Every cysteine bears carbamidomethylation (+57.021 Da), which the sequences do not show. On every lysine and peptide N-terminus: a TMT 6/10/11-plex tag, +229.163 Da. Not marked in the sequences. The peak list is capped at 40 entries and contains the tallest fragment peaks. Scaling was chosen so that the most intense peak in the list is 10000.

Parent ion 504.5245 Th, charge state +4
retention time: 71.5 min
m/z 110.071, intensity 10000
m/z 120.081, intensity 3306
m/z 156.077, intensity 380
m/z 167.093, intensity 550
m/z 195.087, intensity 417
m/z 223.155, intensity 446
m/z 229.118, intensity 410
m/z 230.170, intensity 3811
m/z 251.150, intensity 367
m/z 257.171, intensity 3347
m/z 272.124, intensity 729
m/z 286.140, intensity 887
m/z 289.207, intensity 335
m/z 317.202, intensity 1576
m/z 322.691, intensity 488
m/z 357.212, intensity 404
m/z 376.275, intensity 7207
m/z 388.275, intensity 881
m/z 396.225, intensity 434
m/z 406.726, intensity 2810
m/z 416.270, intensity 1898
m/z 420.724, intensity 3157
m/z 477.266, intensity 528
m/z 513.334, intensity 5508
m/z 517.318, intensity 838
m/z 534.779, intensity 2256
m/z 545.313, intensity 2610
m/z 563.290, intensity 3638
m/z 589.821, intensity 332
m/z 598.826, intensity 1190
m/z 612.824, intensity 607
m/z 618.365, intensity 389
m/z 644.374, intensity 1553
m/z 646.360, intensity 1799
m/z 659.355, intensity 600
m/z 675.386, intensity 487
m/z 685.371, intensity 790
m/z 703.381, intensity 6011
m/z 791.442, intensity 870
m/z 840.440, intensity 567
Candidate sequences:
#1 SVETGHLDGVFMHK [99%]
Mods: only the fixed ones | Monoisotopic mass: 2014.0712 Da | Explained intensity: 92% | Cleavages seen: 13 of 13 | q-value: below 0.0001 | Precursor neutral mass: 2014.069 Da | Residues the ladder does not order: none
Fragment annotation: 110.071 = Imm-H | 120.081 = Imm-F | 167.093 = int(GH-CO) | 195.087 = int(GH) | 223.155 = int(HL-CO) | 229.118 = int(VE) | 230.170 = intact tag | 251.150 = int(HL) | 257.171 = y2++ | 272.124 = int(DGV) | 286.140 = int(LDG) | 289.207 = a1 | 317.202 = b1 | 322.691 = y3++ | 376.275 = y1 | 388.275 = a2 | 396.225 = y4++ | 416.270 = b2 | 420.724 = b6++ | 477.266 = b7++ | 513.334 = y2 | 517.318 = a3 | 534.779 = b8++ | 545.313 = b3 | 563.290 = b9++ | 612.824 = b10++ | 618.365 = a4 | 644.374 = y3 | 646.360 = b4 | 675.386 = a5 | 685.371 = y10++ | 703.381 = b5 | 791.442 = y4 | 840.440 = b6

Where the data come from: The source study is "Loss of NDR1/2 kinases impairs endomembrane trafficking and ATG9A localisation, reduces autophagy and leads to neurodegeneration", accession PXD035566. Sample origin: Mus musculus. Hippocampus lysis, trypsin digestion, TMT 10-plex labelling, pooling, C18 cleanup, sequential TiO2/Fe-NTA phosphoenrichment (flow-through for total proteome), high-pH reversed-phase fractionation; DDA on Orbitrap Eclipse with HCD MS2 or SPS MS3. Conditions of this sample: strain: C57BL/6J background; material: hippocampus; time: postnatal day 20; extract: total proteome (phospho-enrichment flow-through), high-pH reversed-phase fraction; tmt mix: 5 control and 5 Ndr1/2 double knockout hippocampi; fraction: high-pH fraction 4. Protease: trypsin. Note that the data were acquired on Orbitrap Eclipse with HCD fragmentation.